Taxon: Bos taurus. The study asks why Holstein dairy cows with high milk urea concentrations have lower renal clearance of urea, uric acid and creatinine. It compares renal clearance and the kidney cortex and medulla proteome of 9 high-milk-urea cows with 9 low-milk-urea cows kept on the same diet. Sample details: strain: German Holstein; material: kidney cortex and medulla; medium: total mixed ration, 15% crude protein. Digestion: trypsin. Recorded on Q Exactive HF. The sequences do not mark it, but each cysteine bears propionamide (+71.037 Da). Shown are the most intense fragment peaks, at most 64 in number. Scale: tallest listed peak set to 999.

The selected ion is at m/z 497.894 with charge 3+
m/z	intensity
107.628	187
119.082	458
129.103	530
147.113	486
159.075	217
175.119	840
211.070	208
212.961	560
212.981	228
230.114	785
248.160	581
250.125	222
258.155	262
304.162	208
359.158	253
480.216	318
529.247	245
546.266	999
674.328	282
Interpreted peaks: 175.119 -> y1; 230.114 -> b2; 304.162 -> y2; 359.158 -> TQE internal; 546.266 -> y4; 674.328 -> y5
Call: TQTQEETQNQER 90%
Molecular formula: C57H94N20O27
Protein match: A-kinase anchoring protein 12 (AKAP12, A0A3Q1MSB2)
Precursor neutral mass: 1490.660 Da